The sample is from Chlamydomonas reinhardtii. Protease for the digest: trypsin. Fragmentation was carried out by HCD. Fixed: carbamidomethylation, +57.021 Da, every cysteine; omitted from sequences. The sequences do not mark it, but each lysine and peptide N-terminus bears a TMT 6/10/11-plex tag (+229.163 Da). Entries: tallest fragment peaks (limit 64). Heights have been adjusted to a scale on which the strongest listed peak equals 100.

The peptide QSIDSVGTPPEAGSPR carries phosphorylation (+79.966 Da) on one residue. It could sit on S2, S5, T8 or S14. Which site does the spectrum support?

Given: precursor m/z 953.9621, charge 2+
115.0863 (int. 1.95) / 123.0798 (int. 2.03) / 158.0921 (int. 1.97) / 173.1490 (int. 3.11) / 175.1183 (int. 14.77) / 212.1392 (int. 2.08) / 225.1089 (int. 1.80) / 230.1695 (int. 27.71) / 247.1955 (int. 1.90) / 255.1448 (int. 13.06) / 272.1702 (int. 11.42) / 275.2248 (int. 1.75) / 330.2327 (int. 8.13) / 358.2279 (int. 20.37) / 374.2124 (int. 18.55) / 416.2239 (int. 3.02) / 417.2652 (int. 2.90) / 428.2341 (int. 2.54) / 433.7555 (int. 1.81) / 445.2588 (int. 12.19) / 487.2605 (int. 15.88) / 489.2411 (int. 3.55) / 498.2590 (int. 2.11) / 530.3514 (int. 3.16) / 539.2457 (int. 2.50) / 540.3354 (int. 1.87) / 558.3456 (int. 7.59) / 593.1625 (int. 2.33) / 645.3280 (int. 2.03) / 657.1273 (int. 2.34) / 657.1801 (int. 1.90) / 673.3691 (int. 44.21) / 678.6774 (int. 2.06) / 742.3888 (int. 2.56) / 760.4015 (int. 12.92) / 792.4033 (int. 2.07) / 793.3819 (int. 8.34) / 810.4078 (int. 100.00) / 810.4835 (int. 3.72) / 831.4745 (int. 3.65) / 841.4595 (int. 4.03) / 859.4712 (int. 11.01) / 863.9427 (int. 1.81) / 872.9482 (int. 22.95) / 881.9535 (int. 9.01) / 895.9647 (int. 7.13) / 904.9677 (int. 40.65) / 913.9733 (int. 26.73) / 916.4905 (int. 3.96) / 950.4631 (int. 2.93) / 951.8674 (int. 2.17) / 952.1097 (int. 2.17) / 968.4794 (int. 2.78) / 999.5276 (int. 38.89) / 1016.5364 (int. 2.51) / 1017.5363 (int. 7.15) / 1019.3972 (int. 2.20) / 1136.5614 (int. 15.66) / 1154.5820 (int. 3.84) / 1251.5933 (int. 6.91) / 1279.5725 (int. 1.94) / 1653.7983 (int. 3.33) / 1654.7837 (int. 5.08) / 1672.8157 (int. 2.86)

The ion evidence from b5 at 760.4015, b6 at 859.4712 and b7 at 916.4905 matches a modified T8 and not a modification on S5. b2 at 445.2588, b4 at 673.3691 and b5 at 760.4015 can be matched with the modification on T8, but not with it on S2. Evidence: y4 at 416.2239, y5 at 487.2605 and y8 at 810.4078. Fits T8. Does not fit S14. Site: T8. Peptide: QSIDSVGT(+79.97)PPEAGSPR.

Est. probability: 99%
Peak assignments:
175.1183 y1
272.1702 y2
416.2239 y4
487.2605 y5
810.4078 y8
358.2279 b1
445.2588 b2
558.3456 b3
673.3691 b4
760.4015 b5
859.4712 b6
916.4905 b7
158.0921 y1-NH3
255.1448 y2-NH3
792.4033 y8-H2O
793.3819 y8-NH3
950.4631 y10-H3PO4
1136.5614 y12-H3PO4
1251.5933 y13-H3PO4
428.2341 b2-NH3
540.3354 b3-H2O
742.3888 b5-H2O
841.4595 b6-H2O
999.5276 b8-H3PO4
330.2327 a1
417.2652 a2
530.3514 a3
831.4745 a6
904.9677 precursor-H3PO4++
539.2457 int. PPEAGS
230.1695 intact tag